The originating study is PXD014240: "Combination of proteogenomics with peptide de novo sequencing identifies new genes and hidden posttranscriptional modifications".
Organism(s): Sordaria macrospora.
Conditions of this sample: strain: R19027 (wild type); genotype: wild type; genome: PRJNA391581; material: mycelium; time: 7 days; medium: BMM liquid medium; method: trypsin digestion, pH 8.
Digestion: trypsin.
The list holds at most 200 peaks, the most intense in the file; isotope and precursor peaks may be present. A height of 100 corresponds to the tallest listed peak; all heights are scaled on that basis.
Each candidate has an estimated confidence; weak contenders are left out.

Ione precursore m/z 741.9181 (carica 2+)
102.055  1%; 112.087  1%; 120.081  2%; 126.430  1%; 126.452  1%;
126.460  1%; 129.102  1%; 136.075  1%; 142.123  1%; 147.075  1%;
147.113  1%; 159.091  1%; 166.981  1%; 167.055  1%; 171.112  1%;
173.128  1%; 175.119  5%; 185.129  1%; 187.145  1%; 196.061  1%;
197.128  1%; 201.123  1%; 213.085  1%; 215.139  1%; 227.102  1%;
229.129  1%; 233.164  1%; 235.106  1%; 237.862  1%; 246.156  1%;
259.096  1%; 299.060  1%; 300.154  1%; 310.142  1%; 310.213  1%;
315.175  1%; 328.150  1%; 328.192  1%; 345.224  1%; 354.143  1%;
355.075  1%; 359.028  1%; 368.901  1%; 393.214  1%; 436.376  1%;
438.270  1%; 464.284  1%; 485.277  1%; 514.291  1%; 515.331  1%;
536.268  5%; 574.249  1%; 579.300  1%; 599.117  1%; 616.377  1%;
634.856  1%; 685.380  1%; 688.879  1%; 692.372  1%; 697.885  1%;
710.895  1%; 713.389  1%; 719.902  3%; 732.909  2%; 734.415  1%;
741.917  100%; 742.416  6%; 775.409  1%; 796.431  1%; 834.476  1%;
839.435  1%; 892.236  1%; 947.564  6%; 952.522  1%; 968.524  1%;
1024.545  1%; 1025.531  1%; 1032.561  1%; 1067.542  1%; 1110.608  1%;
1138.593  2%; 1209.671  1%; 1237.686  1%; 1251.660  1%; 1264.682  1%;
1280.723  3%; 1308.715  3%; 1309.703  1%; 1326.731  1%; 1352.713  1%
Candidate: ITLADLFATGIVAR plus a sodium ion in place of a proton (+21.982 Da), site not determined
Probability: 90%
Protein's organism: Sordaria macrospora | Precursor neutral mass: 1481.822 Da
Annotated peaks: 112.087 [immonium R-NH3], 120.081 [immonium F], 171.112 [internal GI], 175.119 [y1], 185.129 [internal LA], 187.145 [a2], 197.128 [b2-H2O], 215.139 [b2], 229.129 [y2-NH3], 246.156 [y2], 310.213 [b3-H2O], 328.192 [y3-NH3], 345.224 [y3], 515.331 [y5], 536.268 [b5], 616.377 [y6], 634.856 [y12²⁺], 685.380 [y13²⁺], 732.909 [precursor-H2O²⁺], 741.917 [precursor²⁺], 742.416 [precursor²⁺ isotope], 796.431 [b7], 834.476 [y8], 947.564 [y9], 968.524 [b9], 1025.531 [b10], 1067.542 [y10-NH3], 1110.608 [a11], 1138.593 [b11], 1237.686 [b12], 1251.660 [y12-NH3], 1280.723 [a13], 1308.715 [b13], 1352.713 [y13-NH3]